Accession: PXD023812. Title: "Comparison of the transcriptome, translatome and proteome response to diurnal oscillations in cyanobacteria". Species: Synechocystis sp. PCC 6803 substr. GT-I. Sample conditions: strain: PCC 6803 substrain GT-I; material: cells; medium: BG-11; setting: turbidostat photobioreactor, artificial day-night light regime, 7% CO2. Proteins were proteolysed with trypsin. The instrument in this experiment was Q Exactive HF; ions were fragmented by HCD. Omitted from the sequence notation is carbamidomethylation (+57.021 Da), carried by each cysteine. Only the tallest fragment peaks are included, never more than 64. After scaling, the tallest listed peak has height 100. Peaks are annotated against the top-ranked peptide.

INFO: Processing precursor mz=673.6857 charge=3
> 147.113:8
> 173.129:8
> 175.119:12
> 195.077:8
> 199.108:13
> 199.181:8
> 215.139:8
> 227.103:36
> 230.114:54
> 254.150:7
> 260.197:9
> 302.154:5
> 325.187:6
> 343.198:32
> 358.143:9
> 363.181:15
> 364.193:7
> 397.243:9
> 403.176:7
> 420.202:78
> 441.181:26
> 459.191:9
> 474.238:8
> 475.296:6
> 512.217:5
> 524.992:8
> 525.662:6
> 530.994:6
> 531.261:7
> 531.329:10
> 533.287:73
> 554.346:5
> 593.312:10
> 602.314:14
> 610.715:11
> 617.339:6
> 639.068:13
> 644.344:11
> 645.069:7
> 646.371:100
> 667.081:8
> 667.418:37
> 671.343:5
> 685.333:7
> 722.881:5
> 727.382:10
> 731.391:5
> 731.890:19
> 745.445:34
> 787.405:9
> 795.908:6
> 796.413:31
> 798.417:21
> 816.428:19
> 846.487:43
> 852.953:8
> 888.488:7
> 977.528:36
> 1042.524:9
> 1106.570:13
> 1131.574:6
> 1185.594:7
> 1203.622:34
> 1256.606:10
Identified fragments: y1 +R (175.119), y3 +GM (363.181), y4 +G (420.202), y5 +I (533.287), y6 +L (646.371), y7 +V (745.445), y8 +T (846.487), y9 +M (977.528), y10 +E (1106.570), y11 +P (1203.622), y11²⁺ (602.314), b2 +TQ (230.114), b3 +L (343.198), b4 +M (474.238), b5 +G (531.261), b6 +L (644.344), b8 +TA (816.428), b10 +PE (1042.524), y4-NH3 (403.176), y11-H2O²⁺ (593.312), b3-H2O (325.187), b7-H2O (727.382), b8-H2O (798.417), b12-H2O (1256.606), int. PE-CO (199.108), int. LT (215.139), int. PE (227.103), int. LMG (302.154), int. PEM (358.143), int. PEMT (459.191), int. PEMTVL (671.343)
Top hit: TQLMGLTAPEMTVLIGGMR
Certainty: high, 99%
Modified residues: none
Calculated mass: 2018.0363 Da
Precursor mass error: -0.5 ppm
Intensity explained: 69%
Backbone bonds with an ion: 15 of 18
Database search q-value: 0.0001
Organism: Synechocystis sp.
Observed mass: 2018.035 Da